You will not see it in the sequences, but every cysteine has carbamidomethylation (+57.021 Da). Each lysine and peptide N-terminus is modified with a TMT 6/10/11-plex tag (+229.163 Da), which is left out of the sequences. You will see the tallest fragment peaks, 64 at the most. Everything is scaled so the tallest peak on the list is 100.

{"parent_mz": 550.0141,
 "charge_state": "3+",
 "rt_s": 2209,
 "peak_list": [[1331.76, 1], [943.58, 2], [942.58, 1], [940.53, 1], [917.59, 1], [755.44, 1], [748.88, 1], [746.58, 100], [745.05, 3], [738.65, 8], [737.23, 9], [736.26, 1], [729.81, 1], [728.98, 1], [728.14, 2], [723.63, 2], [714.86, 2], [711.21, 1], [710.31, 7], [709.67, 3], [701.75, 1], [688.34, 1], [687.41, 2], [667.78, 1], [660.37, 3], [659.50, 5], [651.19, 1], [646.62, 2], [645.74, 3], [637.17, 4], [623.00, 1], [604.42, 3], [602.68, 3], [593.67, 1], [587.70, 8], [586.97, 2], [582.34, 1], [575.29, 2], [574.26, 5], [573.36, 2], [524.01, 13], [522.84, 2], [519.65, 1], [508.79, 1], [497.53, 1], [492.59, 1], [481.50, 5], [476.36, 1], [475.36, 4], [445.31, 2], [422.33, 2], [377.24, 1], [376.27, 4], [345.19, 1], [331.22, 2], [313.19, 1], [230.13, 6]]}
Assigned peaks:
376.27	y1 +K
475.36	y2 +V
604.42	y3 +E
481.50	y4++ +K
602.68	y6++ +EI
659.50	y7++ +N
574.26	b3 +TNE
687.41	b4 +I
522.84	b5++ +K
587.70	b6++ +E
637.17	b7++ +V
377.24	y1 isotope
476.36	y2 isotope
575.29	b3 isotope
Best candidate: TNEIKEVK
Confidence: 99%
Molecular formula: C65[13C]12H133N14[15N]3O21; Calculated monoisotopic mass: 1647.0176 Da; Bond coverage: 7 of 7; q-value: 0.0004; Protein: Translation initiation factor IF-3 (PECAL_5P22420, A0A8J2T0Y6); Taxon: Pelagomonas calceolata; Precursor neutral mass: 1647.020 Da

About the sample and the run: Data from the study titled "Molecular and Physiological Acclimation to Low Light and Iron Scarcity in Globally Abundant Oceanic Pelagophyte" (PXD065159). The sample was prepared from Pelagomonas calceolata. The sample: strain: CCMP1756; material: cells; medium: Aquil synthetic seawater; mixed conditions: iron replete, deplete and resupply at high and low light, day and night, plus pooled reference; fraction: 9. Protease for the digest: trypsin. Note that the data were acquired on LTQ Orbitrap Velos with CID fragmentation. Low-resolution MS/MS; allow 0.5 m/z on fragment masses.